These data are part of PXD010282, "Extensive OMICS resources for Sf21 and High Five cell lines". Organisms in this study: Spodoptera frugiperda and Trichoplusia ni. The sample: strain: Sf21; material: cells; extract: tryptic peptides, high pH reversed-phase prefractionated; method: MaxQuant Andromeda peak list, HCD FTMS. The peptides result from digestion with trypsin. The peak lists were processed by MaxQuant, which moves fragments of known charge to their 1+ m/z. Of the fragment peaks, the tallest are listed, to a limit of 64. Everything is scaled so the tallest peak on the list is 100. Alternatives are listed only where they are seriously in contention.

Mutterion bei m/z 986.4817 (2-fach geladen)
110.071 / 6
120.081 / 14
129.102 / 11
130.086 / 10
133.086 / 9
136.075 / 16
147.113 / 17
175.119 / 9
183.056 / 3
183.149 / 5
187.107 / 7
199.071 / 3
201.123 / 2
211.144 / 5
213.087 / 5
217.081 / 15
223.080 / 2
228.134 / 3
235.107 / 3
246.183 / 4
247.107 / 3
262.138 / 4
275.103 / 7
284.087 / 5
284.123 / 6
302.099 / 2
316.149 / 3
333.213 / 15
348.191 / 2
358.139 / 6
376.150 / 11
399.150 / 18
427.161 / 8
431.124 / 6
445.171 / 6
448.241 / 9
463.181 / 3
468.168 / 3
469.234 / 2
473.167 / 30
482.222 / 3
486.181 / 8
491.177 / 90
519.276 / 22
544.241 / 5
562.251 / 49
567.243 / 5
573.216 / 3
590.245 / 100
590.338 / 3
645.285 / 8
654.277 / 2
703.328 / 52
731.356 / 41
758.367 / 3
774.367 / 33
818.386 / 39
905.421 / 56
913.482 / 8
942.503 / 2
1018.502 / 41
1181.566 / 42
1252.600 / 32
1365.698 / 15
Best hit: QYTDVLAYLSSPDADSVK
Chance of being right: 99%
Calculated monoisotopic mass: 1970.9473 Da | Share of listed intensity explained: 77% | Bonds covered: 12 of 17 | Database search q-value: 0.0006 | Order not fixed by the main ion series: Q1-V5, P12-D13
Marked peaks: 129.102 (y1-H2O) | 130.086 (y1-NH3) | 136.075 (Imm-Y) | 147.113 (y1) | 187.107 (internal SV) | 199.071 (internal TD-H2O) | 201.123 (internal LS) | 213.087 (internal PD) | 217.081 (internal TD) | 235.107 (internal AY) | 246.183 (y2) | 275.103 (b2-NH3) | 284.123 (internal PDA) | 302.099 (internal DAD) | 316.149 (internal TDV) | 333.213 (y3) | 348.191 (internal LAY) | 376.150 (b3-NH3) | 399.150 (internal PDAD) | 448.241 (y4) | 486.181 (internal PDADS) | 491.177 (b4-NH3) | 519.276 (y5) | 590.245 (b5-NH3) | 703.328 (b6-NH3) | 731.356 (y7) | 774.367 (b7-NH3) | 818.386 (y8) | 905.421 (y9) | 1018.502 (y10) | 1181.566 (y11) | 1252.600 (y12) | 1365.698 (y13)